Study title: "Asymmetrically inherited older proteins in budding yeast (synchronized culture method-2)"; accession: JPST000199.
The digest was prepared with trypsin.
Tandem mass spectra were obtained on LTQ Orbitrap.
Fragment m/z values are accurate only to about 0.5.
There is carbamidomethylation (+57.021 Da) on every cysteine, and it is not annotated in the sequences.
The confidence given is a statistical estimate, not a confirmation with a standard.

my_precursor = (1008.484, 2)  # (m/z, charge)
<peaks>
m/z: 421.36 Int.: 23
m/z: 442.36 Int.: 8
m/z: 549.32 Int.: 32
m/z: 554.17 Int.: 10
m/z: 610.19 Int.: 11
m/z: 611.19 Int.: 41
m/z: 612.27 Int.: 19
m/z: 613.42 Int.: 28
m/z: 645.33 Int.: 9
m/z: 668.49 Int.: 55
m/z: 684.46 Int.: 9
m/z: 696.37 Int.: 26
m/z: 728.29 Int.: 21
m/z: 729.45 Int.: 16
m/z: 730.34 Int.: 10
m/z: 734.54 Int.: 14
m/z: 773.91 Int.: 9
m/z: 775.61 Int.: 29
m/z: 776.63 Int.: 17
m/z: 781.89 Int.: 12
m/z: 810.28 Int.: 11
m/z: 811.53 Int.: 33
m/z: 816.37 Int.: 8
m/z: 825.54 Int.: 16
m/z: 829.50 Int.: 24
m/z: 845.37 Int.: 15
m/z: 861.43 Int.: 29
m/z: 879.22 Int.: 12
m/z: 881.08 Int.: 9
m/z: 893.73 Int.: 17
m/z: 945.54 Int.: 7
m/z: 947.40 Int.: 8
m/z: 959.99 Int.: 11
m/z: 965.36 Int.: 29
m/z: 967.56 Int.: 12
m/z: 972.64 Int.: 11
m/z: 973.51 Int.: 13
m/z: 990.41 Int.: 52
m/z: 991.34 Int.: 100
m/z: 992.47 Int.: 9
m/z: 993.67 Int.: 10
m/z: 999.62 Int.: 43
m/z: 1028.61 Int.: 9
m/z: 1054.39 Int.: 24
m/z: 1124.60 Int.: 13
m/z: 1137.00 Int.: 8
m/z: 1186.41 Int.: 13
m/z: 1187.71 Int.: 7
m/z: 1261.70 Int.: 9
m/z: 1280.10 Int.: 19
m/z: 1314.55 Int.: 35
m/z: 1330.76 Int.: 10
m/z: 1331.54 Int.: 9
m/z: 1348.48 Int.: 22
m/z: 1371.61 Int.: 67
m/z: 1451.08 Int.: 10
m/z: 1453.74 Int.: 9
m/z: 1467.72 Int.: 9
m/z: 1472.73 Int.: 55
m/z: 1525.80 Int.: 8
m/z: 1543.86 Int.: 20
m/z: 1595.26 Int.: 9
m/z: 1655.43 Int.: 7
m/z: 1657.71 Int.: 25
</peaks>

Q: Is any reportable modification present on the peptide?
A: Yes. Modification entry: a heavy SILAC label on R18.

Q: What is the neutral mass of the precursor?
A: Neutral mass: 2014.953 Da; formula: (m/z − 1.00728) × 2.

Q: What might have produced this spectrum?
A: CVVNATGPYSDAILQMDR[+6.0201], probability 0.99

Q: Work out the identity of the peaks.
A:
b6+ 645.33
y5+ 668.49
y15++ 829.50
b9-NH3+ 945.54
y8+ 967.56
precursor-H2O++ 999.62
y9+ 1054.39
y11+ 1314.55
b13+ 1348.48
y12+ 1371.61
y13+ 1472.73
y14+ 1543.86
y15+ 1657.71

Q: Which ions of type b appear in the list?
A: b6 and b13.

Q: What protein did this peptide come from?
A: Glycerol-3-phosphate dehydrogenase, mitochondrial (GUT2, P32191), residues 279 to 296.

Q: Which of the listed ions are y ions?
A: y5, y8, y9, y11, y12, y13, y14 and y15.

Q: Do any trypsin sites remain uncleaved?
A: None were missed.